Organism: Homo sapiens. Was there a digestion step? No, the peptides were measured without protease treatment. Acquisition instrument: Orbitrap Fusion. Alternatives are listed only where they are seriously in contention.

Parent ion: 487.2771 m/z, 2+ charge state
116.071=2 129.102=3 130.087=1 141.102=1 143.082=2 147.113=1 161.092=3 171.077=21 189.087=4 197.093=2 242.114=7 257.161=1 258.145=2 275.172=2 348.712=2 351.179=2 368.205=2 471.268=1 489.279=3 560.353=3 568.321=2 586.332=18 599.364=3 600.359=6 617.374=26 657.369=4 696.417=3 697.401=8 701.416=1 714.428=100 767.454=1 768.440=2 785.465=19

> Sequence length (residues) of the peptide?
It contains 10 residues.

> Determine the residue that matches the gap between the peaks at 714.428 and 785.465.
The peaks are 71.037 apart, matching alanine (A) with residue mass 71.037.

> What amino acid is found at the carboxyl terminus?
That is lysine (K).

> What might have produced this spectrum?
STAPGGRLSK (confidence 99%)

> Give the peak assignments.
714.428 -> y7, 617.374 -> y6, 171.077 -> b2-H2O, 785.465 -> y8, 697.401 -> y7-NH3, 242.114 -> b3-H2O, 189.087 -> b2, 599.364 -> y6-H2O, 161.092 -> a2, 129.102 -> y1-H2O, 560.353 -> y5, 696.417 -> y7-H2O, 348.712 -> y7-H2O 2+, 368.205 -> int PGGR, 568.321 -> int PGGRLS, 768.440 -> y8-NH3, 147.113 -> y1, 130.087 -> y1-NH3, 767.454 -> y8-H2O

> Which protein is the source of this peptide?
NADH dehydrogenase [ubiquinone] 1 alpha subcomplex assembly factor 8 (NDUFAF8, A1L188), residues 39 to 48.

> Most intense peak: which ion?
m/z 714.428, ion y7, the last 7 residues (PGGRLSK), charge 1+.

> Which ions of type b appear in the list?
b2.

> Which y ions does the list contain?
y1, y5, y6, y7 and y8.